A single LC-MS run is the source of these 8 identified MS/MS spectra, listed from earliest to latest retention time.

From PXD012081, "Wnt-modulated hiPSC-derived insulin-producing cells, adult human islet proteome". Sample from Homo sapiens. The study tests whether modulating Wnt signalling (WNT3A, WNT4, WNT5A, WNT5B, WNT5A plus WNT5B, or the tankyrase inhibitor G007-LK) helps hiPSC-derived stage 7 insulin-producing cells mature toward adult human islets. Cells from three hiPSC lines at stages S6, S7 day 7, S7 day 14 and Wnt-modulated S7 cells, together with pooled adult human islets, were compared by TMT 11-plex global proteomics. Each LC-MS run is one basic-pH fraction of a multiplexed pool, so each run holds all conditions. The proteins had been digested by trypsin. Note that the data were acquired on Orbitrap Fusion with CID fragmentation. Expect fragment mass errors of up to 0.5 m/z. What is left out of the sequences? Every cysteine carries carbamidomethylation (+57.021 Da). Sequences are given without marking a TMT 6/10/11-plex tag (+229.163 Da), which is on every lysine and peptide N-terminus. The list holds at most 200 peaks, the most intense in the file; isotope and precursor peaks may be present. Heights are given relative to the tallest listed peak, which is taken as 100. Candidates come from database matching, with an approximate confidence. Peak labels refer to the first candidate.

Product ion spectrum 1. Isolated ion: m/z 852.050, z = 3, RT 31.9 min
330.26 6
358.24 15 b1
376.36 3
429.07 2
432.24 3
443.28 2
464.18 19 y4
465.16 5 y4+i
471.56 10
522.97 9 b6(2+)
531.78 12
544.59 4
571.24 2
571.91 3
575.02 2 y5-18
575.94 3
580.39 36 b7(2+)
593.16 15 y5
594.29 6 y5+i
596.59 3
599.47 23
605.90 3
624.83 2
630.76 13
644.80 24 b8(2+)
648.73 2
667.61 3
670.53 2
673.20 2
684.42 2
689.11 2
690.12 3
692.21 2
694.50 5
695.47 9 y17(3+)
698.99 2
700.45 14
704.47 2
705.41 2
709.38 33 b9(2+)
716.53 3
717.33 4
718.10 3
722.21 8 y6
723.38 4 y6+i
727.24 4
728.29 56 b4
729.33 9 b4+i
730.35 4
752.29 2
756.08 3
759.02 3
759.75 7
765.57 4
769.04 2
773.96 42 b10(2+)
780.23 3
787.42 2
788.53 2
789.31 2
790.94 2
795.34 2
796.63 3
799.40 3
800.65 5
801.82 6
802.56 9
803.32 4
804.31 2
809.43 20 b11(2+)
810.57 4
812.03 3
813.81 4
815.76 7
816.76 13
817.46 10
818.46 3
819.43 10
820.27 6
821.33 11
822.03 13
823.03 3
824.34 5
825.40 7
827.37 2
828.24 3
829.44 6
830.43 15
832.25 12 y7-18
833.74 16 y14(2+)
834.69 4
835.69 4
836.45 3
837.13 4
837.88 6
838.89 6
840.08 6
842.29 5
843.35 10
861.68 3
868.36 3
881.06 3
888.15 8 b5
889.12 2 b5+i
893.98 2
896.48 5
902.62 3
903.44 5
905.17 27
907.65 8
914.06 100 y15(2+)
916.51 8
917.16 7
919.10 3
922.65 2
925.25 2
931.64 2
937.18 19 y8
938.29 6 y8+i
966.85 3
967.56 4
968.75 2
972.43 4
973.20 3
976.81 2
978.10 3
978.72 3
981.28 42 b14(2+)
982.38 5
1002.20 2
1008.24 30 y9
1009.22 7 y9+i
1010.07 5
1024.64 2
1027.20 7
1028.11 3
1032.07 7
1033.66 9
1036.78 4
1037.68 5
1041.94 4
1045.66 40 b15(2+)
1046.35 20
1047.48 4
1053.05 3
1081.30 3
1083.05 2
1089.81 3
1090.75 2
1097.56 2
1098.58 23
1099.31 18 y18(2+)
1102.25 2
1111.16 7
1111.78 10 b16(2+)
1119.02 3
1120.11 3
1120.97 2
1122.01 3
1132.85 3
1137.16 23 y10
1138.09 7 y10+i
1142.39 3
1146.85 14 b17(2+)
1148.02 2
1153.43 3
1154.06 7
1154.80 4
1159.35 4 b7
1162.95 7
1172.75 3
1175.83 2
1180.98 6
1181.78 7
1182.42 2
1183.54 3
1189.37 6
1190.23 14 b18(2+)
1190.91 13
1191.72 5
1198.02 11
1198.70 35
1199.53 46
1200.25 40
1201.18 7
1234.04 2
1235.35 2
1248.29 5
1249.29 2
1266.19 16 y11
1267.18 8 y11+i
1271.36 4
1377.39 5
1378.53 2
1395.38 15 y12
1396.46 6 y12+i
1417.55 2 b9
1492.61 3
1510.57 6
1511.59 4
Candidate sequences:
1. QLQECRDEEEASQEEMASR (prob. 99%)
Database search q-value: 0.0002; Taxon: Homo sapiens

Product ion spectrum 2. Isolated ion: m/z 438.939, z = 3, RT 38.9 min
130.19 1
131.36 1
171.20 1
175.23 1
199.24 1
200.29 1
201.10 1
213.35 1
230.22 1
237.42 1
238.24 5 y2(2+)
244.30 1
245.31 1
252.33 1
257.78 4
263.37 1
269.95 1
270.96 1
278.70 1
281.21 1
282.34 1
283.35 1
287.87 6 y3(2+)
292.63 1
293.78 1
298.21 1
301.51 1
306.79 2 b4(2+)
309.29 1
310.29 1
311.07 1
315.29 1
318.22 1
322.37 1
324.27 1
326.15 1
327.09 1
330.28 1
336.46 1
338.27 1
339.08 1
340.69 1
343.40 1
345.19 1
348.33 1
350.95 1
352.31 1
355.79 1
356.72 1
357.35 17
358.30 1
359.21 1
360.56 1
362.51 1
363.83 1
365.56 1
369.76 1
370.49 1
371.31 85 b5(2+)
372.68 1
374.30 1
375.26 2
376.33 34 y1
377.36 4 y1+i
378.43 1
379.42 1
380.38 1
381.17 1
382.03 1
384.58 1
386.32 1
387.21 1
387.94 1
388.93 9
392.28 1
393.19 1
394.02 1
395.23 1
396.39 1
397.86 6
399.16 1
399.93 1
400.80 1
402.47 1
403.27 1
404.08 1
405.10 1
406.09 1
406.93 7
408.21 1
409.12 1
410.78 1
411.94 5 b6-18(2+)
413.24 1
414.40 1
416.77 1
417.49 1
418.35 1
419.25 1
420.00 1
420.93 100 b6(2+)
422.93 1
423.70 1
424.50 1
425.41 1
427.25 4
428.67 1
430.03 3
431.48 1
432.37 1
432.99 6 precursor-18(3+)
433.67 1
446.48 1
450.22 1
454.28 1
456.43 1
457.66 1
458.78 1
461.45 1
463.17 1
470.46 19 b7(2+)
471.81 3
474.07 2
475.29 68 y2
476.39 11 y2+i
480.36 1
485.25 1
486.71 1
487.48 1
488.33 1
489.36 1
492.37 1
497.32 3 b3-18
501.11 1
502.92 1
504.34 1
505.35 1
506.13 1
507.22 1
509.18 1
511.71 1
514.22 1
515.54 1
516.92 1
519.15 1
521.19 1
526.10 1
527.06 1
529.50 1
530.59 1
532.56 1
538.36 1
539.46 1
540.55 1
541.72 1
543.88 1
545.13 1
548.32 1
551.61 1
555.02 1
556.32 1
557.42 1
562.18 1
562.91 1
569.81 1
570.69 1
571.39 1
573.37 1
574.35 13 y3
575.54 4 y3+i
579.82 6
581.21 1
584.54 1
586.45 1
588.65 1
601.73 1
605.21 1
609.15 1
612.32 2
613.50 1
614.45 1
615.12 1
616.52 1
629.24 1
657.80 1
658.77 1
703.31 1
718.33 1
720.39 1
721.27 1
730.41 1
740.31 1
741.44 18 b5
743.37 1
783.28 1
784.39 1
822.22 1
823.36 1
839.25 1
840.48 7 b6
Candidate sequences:
1. DIGPEVVK (prob. 99%)
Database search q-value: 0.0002; Taxon: Homo sapiens

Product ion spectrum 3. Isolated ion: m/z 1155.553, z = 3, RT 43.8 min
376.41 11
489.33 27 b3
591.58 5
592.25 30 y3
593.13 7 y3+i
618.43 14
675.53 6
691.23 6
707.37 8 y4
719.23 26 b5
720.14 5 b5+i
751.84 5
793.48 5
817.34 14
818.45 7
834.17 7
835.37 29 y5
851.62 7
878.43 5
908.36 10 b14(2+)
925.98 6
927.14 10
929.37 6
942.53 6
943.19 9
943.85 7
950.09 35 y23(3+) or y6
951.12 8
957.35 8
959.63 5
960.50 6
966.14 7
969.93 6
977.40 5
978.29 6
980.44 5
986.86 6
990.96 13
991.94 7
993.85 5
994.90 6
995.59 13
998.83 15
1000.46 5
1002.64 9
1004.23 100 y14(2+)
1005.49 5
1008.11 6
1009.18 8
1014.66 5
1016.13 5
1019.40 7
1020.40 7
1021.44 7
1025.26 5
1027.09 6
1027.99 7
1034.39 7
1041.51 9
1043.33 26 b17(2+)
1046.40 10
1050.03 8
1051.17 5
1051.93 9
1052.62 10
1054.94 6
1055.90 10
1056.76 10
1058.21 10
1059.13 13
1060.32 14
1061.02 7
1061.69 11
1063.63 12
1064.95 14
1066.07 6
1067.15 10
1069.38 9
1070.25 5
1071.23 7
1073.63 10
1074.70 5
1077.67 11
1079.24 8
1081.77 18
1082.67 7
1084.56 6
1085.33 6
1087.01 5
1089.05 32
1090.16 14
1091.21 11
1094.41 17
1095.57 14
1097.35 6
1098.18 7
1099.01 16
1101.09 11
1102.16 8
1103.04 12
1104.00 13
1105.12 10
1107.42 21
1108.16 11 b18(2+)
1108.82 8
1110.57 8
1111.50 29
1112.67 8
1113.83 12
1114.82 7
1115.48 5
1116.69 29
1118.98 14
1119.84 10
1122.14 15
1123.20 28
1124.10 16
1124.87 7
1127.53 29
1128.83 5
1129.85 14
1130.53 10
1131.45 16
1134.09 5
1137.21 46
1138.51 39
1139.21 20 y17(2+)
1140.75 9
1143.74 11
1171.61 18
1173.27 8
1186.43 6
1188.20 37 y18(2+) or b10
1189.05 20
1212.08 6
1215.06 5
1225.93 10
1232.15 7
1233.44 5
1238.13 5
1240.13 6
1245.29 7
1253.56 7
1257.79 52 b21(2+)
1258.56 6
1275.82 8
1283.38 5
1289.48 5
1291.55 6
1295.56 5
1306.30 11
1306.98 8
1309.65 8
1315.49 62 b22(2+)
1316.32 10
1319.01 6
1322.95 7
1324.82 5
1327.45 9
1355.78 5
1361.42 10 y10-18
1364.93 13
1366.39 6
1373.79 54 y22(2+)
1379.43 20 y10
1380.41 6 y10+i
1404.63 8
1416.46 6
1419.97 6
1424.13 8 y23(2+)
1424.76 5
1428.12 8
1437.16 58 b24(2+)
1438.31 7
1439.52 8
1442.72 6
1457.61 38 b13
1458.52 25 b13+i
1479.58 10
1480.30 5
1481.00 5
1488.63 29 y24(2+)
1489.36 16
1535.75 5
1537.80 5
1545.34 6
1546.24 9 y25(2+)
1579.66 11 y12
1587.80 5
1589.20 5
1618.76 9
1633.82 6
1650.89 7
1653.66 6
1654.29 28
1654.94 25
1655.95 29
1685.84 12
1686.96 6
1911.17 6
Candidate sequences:
1. SGDETPGSEVPGDKAAEEQGDDQDSEK (prob. 99%)
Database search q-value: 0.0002; Taxon: Homo sapiens

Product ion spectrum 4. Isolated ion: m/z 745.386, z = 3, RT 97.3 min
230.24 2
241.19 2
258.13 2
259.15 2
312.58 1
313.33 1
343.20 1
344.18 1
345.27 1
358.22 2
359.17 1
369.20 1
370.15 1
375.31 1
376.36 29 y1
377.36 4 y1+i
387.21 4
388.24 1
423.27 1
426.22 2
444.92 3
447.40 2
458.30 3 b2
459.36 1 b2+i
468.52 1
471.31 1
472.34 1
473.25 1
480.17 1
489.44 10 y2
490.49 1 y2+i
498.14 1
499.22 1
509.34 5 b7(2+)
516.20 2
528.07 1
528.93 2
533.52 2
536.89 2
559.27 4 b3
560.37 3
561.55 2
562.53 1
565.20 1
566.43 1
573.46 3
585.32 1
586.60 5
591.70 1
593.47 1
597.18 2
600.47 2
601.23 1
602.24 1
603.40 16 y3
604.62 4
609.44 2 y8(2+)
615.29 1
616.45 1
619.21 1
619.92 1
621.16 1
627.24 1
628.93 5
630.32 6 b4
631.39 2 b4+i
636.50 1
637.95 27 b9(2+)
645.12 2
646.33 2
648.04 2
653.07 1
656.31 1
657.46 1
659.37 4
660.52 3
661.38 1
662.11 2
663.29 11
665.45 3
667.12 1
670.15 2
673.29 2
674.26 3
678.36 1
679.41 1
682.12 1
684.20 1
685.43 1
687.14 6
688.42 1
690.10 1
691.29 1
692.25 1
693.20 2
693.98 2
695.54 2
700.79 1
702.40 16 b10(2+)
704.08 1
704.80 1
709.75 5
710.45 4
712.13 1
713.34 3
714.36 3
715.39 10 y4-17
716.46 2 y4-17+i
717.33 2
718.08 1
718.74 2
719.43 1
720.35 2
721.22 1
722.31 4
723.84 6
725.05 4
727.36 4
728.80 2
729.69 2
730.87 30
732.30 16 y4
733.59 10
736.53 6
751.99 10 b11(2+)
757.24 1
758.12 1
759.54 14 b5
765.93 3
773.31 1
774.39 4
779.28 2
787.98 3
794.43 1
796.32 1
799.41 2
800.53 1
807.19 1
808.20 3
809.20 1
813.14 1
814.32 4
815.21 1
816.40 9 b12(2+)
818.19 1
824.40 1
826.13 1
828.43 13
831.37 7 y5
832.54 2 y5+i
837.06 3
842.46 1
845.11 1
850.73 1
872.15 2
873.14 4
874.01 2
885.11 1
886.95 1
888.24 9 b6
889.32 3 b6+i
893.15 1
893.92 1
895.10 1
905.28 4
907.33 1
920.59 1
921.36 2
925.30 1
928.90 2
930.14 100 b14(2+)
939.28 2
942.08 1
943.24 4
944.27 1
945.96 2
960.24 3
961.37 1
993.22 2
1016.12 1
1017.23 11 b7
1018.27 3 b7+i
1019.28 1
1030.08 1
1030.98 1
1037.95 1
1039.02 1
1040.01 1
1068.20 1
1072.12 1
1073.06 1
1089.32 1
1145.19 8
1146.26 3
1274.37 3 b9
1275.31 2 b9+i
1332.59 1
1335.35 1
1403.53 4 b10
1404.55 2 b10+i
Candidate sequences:
1. DITAEEEQEEVENLK (prob. 99%)
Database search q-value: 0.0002; Taxon: Homo sapiens

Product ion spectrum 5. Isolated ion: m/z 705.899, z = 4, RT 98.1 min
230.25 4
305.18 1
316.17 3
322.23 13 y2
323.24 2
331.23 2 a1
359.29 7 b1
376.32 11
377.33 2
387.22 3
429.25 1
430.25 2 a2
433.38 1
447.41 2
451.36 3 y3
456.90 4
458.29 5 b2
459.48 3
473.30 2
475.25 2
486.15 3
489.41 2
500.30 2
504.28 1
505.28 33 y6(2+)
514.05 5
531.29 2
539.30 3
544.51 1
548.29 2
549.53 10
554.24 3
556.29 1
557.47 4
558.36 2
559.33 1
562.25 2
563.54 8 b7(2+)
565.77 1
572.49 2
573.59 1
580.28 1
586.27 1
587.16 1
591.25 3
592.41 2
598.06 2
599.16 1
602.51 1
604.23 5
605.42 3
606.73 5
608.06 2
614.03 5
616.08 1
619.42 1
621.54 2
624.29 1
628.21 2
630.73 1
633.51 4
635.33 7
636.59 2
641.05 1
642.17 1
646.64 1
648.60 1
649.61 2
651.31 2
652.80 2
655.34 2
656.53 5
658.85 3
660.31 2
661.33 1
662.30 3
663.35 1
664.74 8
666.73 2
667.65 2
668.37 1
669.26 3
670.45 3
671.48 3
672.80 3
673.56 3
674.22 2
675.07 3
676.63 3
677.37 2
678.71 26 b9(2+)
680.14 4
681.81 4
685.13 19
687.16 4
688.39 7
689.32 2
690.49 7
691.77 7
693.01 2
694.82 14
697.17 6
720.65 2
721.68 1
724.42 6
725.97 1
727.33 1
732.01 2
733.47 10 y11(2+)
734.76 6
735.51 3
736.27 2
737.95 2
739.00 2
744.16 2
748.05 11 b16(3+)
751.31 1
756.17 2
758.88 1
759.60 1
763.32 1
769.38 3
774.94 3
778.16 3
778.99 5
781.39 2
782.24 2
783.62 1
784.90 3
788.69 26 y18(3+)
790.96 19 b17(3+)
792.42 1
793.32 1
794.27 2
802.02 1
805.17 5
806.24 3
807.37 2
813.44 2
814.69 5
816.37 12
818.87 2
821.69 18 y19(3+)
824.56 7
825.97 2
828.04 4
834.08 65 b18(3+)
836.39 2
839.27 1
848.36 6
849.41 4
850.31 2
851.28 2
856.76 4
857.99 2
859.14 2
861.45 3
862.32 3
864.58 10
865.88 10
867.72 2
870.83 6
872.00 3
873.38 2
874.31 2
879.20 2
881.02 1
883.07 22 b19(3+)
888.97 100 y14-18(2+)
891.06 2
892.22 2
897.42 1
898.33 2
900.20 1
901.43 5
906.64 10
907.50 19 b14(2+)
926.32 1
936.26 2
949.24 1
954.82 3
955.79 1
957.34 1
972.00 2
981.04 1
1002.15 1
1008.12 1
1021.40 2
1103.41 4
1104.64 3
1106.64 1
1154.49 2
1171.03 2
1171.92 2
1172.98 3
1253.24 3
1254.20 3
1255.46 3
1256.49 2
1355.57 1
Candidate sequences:
1. EVPKGGVTEISAADKAEEFR (prob. 99%)
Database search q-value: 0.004; Taxon: Homo sapiens

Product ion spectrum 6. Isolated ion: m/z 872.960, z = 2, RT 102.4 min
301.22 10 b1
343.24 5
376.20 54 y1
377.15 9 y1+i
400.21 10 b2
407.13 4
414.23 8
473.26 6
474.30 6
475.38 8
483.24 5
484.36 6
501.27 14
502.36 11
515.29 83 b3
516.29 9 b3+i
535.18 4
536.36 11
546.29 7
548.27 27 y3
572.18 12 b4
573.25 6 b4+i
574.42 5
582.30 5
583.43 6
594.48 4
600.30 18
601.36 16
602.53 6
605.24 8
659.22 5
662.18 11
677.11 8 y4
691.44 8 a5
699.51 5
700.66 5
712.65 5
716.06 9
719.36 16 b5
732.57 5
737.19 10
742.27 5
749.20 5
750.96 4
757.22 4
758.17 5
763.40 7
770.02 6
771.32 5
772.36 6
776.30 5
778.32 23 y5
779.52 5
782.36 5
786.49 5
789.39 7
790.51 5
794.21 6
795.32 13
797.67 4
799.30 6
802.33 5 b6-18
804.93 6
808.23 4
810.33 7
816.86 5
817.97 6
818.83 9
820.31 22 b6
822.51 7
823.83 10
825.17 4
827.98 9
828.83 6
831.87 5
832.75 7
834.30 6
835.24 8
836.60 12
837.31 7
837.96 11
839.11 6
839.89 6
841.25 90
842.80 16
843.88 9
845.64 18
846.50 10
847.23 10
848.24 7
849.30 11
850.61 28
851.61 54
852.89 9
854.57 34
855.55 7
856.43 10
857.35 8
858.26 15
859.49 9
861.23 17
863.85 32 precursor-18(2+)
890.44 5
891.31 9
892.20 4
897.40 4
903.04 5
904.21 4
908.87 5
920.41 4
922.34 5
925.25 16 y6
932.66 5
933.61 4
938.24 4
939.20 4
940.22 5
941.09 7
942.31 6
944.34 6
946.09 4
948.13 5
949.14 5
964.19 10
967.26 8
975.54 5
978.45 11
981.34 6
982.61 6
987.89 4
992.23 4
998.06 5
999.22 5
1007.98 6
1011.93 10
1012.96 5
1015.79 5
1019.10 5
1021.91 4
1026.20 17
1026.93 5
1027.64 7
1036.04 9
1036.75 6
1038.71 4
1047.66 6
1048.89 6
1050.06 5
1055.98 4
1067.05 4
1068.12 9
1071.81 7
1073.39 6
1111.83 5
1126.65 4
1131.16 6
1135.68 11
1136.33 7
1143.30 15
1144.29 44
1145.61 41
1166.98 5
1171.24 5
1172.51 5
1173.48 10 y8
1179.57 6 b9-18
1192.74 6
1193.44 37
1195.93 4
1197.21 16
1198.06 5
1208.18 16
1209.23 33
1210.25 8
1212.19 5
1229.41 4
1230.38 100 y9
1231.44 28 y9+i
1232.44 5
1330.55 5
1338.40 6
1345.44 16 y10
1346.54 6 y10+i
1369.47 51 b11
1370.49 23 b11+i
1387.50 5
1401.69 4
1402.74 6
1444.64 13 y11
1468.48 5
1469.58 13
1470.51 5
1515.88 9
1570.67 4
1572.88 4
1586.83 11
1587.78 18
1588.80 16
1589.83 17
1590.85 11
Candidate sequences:
1. AVDGFTFTEGDK (prob. 99%)
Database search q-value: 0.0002; Taxon: Homo sapiens

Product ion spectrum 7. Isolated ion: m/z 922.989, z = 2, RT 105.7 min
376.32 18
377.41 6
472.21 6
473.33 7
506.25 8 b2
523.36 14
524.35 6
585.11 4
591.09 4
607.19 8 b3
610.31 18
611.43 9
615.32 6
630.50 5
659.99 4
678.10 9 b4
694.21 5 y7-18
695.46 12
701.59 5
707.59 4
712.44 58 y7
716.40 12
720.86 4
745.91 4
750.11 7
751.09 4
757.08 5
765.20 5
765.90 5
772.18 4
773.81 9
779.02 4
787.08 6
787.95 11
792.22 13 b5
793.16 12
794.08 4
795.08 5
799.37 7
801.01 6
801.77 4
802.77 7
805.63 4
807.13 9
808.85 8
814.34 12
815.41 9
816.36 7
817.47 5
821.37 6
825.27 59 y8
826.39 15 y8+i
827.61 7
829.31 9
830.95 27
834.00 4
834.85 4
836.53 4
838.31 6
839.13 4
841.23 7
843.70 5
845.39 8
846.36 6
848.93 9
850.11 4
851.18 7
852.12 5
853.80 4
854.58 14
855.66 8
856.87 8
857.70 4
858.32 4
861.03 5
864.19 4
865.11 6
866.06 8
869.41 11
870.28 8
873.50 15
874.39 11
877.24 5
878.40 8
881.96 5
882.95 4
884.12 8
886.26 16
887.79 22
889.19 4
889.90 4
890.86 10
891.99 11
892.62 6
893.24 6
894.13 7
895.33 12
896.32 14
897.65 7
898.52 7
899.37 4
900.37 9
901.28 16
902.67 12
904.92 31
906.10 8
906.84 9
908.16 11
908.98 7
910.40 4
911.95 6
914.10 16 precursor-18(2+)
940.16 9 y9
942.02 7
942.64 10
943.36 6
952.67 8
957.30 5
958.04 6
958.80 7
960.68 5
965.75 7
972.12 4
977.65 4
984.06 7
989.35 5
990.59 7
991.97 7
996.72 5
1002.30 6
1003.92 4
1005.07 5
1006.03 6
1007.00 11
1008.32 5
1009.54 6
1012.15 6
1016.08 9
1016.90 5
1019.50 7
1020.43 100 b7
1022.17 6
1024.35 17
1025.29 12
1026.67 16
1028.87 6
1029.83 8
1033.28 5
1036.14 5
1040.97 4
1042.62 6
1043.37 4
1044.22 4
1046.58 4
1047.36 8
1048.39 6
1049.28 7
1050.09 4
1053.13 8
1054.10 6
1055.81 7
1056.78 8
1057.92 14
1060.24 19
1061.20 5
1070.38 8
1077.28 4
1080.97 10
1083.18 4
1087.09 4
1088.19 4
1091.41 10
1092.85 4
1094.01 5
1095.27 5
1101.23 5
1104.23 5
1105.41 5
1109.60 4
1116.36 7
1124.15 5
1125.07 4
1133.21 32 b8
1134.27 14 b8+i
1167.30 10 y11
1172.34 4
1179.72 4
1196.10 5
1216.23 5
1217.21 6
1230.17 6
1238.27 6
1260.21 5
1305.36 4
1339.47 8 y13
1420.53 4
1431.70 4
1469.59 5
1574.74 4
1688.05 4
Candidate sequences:
1. FETANLDIPPANASR (prob. 99%)
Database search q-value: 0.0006; Taxon: Homo sapiens

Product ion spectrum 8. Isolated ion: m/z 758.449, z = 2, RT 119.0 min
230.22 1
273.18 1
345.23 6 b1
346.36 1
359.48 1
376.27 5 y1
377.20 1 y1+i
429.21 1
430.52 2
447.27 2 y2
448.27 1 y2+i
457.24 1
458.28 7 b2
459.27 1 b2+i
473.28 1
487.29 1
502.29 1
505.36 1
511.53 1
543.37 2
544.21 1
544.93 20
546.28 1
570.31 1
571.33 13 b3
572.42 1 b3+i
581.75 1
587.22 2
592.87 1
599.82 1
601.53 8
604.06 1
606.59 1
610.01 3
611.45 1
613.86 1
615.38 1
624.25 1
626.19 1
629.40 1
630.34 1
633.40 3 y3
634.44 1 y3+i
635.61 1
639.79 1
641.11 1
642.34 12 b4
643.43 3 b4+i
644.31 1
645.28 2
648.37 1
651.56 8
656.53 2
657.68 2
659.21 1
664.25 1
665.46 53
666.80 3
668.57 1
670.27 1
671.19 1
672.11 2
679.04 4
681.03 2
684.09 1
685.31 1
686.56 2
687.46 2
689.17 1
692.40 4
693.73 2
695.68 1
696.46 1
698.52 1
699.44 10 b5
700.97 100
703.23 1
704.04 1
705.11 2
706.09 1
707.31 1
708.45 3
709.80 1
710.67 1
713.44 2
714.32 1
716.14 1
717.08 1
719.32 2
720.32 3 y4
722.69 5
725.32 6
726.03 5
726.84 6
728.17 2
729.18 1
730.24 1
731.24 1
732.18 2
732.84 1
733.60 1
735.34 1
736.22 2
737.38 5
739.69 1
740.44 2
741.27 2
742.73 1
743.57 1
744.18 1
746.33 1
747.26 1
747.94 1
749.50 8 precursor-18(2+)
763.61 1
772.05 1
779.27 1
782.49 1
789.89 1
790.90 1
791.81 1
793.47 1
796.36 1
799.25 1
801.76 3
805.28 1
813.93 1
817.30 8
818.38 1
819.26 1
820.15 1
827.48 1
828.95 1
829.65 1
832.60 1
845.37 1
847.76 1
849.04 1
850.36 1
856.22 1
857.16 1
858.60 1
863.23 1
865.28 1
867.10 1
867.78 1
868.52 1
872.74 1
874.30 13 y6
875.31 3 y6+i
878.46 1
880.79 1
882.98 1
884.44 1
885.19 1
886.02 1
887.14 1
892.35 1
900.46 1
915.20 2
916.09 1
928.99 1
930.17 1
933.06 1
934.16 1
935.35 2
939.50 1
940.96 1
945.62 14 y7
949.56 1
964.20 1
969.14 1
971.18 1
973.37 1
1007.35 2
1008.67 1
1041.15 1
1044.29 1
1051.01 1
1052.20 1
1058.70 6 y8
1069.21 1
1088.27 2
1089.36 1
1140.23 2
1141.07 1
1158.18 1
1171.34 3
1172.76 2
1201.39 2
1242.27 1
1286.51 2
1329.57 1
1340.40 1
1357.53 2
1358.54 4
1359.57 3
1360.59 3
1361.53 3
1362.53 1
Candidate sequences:
1. DLLAGPSWAK (prob. 99%)
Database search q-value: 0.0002; Taxon: Homo sapiens